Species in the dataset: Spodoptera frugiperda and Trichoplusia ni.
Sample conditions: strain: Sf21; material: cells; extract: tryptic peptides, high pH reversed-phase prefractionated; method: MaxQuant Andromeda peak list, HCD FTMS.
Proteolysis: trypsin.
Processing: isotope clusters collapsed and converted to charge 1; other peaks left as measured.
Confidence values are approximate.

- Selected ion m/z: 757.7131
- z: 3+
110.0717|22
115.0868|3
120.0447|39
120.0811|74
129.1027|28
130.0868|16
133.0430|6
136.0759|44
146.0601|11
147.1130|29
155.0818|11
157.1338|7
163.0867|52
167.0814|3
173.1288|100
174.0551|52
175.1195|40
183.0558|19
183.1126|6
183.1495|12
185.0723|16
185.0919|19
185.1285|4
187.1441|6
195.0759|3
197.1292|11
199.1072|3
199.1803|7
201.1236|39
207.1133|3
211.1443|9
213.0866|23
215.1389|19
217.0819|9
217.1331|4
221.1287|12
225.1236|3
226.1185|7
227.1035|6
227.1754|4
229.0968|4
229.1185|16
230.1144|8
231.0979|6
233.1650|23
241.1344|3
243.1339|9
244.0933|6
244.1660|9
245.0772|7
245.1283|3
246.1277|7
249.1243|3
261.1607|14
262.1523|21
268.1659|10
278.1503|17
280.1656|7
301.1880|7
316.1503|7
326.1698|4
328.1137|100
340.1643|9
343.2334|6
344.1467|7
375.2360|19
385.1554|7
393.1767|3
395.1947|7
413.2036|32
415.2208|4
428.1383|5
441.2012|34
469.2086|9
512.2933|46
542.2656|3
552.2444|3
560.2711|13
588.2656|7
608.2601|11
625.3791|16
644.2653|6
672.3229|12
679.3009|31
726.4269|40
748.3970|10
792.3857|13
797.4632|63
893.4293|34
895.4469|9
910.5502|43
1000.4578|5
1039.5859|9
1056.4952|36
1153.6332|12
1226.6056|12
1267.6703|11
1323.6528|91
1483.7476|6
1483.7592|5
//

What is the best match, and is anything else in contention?
SLPDDIFSENNELATLHISR
Match confidence: 0.99
Other contenders: -

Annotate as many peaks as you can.
110.0717: immonium H | 120.0811: immonium F | 173.1288: a2 | 175.1195: y1 | 183.1126: b2-H2O | 201.1236: b2 | 245.1283: y2-NH3 | 262.1523: y2 | 280.1656: b3-H2O | 326.1698: int LPD | 328.1137: int PDD | 344.1467: int DDI | 375.2360: y3 | 395.1947: b4-H2O | 413.2036: b4 | 415.2208: int ELAT | 441.2012: int LPDD | 512.2933: y4 | 588.2656: int PDDIF | 625.3791: y5 | 726.4269: y6 | 797.4632: y7 | 910.5502: y8 | 1039.5859: y9 | 1153.6332: y10 | 1267.6703: y11 | 1483.7476: y13

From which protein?
SFRICE_008314 (SFRICE_008314, A0A2H1WAL2, Spodoptera frugiperda), residues 277 to 296 (other genes whose proteins hold it: 1).

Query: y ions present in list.
y1, y2, y3, y4, y5, y6, y7, y8, y9, y10, y11 and y13.